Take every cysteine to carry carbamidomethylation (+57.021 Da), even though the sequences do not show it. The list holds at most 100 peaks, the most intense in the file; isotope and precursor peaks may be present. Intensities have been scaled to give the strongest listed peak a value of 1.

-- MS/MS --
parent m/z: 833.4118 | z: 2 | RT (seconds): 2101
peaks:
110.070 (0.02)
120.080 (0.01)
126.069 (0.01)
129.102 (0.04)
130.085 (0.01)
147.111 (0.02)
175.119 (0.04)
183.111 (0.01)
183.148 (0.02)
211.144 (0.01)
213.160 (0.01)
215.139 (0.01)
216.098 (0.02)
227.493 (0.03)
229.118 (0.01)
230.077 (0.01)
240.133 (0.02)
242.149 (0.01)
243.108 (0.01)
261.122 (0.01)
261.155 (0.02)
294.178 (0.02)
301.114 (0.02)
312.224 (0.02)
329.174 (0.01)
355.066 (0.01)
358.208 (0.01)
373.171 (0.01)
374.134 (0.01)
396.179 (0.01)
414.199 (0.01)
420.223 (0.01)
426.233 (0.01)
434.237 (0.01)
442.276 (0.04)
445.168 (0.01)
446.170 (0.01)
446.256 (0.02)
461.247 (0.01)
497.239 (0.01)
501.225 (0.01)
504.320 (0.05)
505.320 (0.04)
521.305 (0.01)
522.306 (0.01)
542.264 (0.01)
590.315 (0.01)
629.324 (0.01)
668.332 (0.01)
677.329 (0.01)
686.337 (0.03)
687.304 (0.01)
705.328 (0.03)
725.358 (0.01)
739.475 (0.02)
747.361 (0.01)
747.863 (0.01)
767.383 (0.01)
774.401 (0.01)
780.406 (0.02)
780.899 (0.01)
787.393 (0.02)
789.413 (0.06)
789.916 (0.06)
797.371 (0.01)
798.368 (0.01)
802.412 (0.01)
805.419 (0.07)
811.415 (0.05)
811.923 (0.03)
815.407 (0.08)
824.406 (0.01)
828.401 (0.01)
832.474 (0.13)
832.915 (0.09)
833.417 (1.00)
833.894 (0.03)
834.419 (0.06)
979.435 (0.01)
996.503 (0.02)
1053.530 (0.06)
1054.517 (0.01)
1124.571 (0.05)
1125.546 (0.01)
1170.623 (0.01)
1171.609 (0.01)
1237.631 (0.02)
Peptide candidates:
1) DGGAQLAGPAAEADPLGR (confident, 98%)
Elemental formula: C69H112N22O26; Theoretical neutral mass: 1664.8118 Da; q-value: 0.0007; Protein's organism: Bos taurus
Fragment assignments:
| m/z | ion |
|---|---|
| 175.119 | y1 |
| 442.276 | y4 |
| 996.503 | y10 |
| 1053.530 | y11 |
| 1124.571 | y12 |
| 1237.631 | y13 |
| 230.077 | b3 |
| 301.114 | b4 |
| 542.264 | b6 |
| 767.383 | y17-NH3++ |
| 824.406 | precursor-H2O++ |
| 833.417 | precursor++ |
| 240.133 | internal PAA |
| 242.149 | internal LAG |

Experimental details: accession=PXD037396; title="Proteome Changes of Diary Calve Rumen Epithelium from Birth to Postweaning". Taxonomy: Bos taurus. Conditions of this sample: strain: Holstein; material: rumen epithelium. The digesting enzyme was trypsin. Mass spectrometer: Q Exactive HF. Fragmentation method: HCD.